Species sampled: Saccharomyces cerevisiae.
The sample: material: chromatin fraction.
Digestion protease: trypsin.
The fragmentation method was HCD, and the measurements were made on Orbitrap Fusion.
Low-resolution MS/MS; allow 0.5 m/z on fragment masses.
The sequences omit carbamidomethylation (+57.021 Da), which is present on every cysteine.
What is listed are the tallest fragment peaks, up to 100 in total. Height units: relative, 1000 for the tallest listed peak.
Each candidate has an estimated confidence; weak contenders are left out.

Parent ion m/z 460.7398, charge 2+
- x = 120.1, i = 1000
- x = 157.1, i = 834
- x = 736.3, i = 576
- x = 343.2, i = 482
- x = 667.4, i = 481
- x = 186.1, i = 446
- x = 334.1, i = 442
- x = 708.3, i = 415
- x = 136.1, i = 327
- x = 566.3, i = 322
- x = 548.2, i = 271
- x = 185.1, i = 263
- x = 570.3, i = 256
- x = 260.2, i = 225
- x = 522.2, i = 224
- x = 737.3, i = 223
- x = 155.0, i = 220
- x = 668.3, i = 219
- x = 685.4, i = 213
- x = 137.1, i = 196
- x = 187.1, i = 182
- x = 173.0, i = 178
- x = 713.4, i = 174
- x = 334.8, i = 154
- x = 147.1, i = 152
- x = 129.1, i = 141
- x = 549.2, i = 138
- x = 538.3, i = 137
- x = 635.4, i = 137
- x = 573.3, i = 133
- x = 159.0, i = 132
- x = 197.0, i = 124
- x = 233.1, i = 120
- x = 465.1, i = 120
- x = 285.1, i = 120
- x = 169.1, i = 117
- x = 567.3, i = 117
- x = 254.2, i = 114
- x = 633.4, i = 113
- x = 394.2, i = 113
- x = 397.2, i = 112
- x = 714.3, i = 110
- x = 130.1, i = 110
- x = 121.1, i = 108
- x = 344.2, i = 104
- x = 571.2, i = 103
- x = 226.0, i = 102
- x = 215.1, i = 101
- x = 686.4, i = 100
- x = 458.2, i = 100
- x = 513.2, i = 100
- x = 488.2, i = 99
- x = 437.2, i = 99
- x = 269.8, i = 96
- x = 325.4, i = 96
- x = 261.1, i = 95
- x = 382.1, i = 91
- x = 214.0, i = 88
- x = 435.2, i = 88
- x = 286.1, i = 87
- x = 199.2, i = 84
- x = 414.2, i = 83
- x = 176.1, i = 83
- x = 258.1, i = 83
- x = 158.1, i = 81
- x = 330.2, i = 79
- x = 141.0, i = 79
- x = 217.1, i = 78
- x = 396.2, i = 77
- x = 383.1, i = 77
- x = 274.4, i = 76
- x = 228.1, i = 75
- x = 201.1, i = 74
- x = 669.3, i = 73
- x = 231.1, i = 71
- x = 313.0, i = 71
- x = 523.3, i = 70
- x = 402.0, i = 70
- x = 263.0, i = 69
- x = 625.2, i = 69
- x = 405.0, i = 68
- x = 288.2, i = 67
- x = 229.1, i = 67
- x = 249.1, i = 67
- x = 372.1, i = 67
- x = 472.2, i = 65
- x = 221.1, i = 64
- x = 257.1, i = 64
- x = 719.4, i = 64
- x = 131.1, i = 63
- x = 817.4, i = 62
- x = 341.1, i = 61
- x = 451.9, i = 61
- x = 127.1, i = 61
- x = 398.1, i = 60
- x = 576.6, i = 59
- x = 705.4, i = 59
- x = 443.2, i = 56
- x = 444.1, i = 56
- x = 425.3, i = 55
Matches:
  AIYDDPVK (prob. 99%)
Modified residues: none; Chemical formula: C42H65N9O14; Theoretical neutral mass: 919.4651 Da; Precursor error: -0.1 ppm; Explained intensity: 23%; Bonds covered: 5 of 7; Protein: Long chronological lifespan protein 2 (LCL2, Q08045); Residues: 102-109; Species: Saccharomyces cerevisiae; Precursor neutral mass: 919.465 Da
Assignments:
| m/z | ion |
|---|---|
| 157.1 | a2 |
| 736.3 | y6 |
| 343.2 | y3 |
| 136.1 | imm. Y |
| 185.1 | b2 |
| 737.3 | y6 isotope |
| 147.1 | y1 |
| 129.1 | y1-H2O |
| 573.3 | y5 |
| 458.2 | y4 |
| 330.2 | b3-H2O |
| 228.1 | y2-H2O |
| 719.4 | y6-NH3 |